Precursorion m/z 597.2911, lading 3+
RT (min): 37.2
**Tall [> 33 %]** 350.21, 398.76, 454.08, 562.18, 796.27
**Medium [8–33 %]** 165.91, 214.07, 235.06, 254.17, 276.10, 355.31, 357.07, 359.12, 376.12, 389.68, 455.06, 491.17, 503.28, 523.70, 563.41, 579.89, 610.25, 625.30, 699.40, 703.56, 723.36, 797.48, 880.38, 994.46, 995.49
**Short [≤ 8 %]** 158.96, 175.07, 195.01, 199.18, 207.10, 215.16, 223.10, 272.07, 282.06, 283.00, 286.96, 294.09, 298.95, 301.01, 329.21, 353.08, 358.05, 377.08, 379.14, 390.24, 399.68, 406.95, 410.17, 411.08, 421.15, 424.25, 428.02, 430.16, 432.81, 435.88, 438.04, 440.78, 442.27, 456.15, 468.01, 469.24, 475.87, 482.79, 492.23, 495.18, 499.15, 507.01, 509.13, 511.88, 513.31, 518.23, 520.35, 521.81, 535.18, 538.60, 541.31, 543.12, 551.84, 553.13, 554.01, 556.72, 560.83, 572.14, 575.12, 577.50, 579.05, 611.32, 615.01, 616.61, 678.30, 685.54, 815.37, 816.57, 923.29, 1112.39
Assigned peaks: 158.96 (b(2)), 175.07 (y(1)), 254.17 (b(3)-H2O), 272.07 (b(3)), 350.21 (y(6)^2+), 359.12 (y(3)-NH3), 376.12 (y(3)), 377.08 (y(3) isotope), 398.76 (y(7)^2+), 442.27 (b(5)), 491.17 (y(4)), 492.23 (y(4) isotope), 541.31 (b(6)), 556.72 (y(11)^2+), 562.18 (y(5)), 625.30 (y(12)^2+), 678.30 (b(7)), 703.56 (y(14)^2+), 796.27 (y(7)), 994.46 (b(11)), 995.49 (b(11) isotope), 1112.39 (y(11))
ID: ASLIGVHGSGDPHADNSR
Assignment confidence: confident
Alternative assignments: nothing close
Molecular formula: C73H116N26O27
Theoretical neutral mass: 1788.8503 Da
Explained intensity: 46%
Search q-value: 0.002
Peptide ends: one end was not made by the enzyme
Order not shown by the fragments: A1-S2, G8-D11, N16-S17

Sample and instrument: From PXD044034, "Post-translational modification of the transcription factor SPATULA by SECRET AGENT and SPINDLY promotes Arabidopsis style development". The specimen is from Arabidopsis thaliana. Sample conditions: material: inflorescence. Protease used: trypsin. Instrument: Orbitrap Fusion (fragmentation by HCD). MS2 resolution: low (0.5 m/z tolerance).